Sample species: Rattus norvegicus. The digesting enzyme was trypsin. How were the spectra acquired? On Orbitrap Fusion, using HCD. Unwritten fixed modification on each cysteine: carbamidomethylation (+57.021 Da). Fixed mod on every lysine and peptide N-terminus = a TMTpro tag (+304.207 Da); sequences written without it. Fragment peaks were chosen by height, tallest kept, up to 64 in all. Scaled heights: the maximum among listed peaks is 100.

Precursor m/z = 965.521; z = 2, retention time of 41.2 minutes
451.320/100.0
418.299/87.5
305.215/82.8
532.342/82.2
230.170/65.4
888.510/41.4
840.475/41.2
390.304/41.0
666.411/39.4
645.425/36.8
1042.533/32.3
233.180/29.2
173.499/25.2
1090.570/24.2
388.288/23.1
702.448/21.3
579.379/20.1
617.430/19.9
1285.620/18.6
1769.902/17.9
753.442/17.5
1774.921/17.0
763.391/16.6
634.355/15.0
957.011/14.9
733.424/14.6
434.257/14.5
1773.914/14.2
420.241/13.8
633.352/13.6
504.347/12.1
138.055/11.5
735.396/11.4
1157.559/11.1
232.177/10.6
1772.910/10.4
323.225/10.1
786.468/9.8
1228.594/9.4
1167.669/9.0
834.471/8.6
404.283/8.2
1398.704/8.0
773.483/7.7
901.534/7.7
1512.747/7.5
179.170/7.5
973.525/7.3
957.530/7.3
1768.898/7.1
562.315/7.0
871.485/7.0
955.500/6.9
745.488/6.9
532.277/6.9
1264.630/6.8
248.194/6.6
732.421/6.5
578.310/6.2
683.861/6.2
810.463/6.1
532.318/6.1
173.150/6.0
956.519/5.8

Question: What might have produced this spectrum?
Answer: LNLGADSDSSSQK (prob. 99%)

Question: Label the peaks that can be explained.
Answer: tag ion = 305.215; a1 = 390.304; b1 = 418.299; y1 = 451.320; a2 = 504.347; b2 = 532.342; y2 = 579.379; a3 = 617.430; b3 = 645.425; y3 = 666.411; b4 = 702.448; a5 = 745.488; y4 = 753.442; b5 = 773.483; y5 = 840.475; b6-NH3 = 871.485; b6 = 888.510; y6 = 955.500; prec-H2O++ = 956.519; prec-NH3++ = 957.011; b7-H2O = 957.530; y7 = 1042.533; b8 = 1090.570; y8 = 1157.559; y9 = 1228.594; b10 = 1264.630; y10 = 1285.620; y11 = 1398.704; y12 = 1512.747

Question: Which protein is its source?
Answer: Serine/threonine-protein kinase N1 (Pkn1, Q63433), residues 556 to 568.